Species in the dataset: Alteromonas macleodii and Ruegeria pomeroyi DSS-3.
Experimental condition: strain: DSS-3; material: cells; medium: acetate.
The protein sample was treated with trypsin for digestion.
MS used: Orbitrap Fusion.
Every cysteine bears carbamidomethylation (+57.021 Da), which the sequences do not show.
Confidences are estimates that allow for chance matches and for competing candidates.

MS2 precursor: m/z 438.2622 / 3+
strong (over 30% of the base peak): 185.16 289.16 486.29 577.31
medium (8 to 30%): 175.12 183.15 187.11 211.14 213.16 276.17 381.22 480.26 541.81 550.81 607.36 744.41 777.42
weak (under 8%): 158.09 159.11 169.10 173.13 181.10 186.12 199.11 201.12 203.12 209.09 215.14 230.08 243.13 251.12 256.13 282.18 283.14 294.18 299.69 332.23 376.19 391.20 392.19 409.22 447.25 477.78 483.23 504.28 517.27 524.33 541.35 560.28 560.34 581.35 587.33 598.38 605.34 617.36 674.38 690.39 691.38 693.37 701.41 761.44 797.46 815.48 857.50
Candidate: VLEPIYGPIRR (secure)
Modified residues: none
Theoretical neutral mass: 1311.7663 Da
Matched intensity: 47%
Cleavages seen: 7 of 10
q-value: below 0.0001
Protein: YGGT family protein (SPO0122, Q5LWS8)
Observed mass: 1311.765 Da
Order taken from the database: P4-I5, P8-R10
Peak identities:
158.09 → y1-NH3
175.12 → y1
183.15 → internal PI-CO
185.16 → a2
211.14 → internal PI
213.16 → b2
215.14 → internal LE-CO
243.13 → internal LE
299.69 → y5++
381.22 → y6++
477.78 → y8-NH3++
486.29 → y8++
524.33 → y4-NH3
541.35 → y4
541.81 → y9-H2O++
550.81 → y9++
581.35 → y5-NH3
598.38 → y5
607.36 → y10++
744.41 → y6-NH3
761.44 → y6
857.50 → y7-NH3
Apparently also in the isolation window: VSIPASFR, 2+, precursor 438.75. Ions: b2 187.11, y3 409.22, y4 480.26, y5 577.31, y6 690.39, y7 777.42